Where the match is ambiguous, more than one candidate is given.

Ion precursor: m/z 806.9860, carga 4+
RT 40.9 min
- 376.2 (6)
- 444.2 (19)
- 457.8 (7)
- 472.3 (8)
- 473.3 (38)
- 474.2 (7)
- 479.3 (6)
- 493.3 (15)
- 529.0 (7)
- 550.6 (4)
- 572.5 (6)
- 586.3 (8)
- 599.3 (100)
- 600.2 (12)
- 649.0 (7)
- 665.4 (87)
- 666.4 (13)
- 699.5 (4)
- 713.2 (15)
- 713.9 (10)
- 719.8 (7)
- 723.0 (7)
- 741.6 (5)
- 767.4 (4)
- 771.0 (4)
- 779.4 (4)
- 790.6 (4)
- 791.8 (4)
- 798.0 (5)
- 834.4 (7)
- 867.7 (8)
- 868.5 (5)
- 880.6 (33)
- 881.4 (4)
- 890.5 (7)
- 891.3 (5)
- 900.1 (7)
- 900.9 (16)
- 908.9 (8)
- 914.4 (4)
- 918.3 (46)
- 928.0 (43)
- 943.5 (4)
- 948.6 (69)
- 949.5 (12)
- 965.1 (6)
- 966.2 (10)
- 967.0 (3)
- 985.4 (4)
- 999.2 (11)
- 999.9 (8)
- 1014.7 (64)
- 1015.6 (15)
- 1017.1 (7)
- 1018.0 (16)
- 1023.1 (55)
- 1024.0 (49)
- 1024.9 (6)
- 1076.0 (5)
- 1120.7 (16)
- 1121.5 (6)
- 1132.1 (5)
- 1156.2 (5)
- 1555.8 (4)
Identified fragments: 376.2 (y1), 473.3 (y2), 586.3 (y3), 943.5 (y4), 472.3 (y4(2+)), 572.5 (y6(2+)), 665.4 (y7(2+)), 723.0 (y8(2+)), 779.4 (y9(2+)), 900.9 (y12(2+)), 965.1 (y13(2+)), 1014.7 (y14(2+)), 1120.7 (y16(2+)), 1156.2 (y17(2+)), 928.0 (y19(3+)), 966.2 (y20(3+)), 444.2 (b2), 914.4 (b4), 457.8 (b4(2+)), 985.4 (b5), 493.3 (b5(2+)), 599.3 (b7(2+)), 649.0 (b8(2+)), 713.2 (b9(2+)), 834.4 (b12(2+)), 948.6 (b14(2+)), 880.6 (b18(3+)), 918.3 (b19(3+)), 1076.0 (b16-18(2+)), 474.2 (y2+i)
Top hit: [TMT6plex]-VDIK[TMT6plex]APDVEGQGLDWSLK[TMT6plex]IPK[TMT6plex]
Estimated confidence: confident
Other contenders: n/a
Modified residues: a TMT 6/10/11-plex tag on the N-terminus, a TMT 6/10/11-plex tag on K4, a TMT 6/10/11-plex tag on K18 and a TMT 6/10/11-plex tag on K21; Molecular formula: C137[13C]16H250N30[15N]4O40; Monoisotopic mass: 3223.8992 Da; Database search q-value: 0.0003; Stretches of unproven order: I3-K4, P6-D7, G10-G12, S16-L17

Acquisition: The sample is from Homo sapiens. Experimental condition: material: cultured cells (cell lysate); medium: RPMI with 10% FBS. Cleaved with trypsin. Precursors were fragmented using CID; instrument: Orbitrap Fusion Lumos. Expect fragment mass errors of up to 0.5 m/z.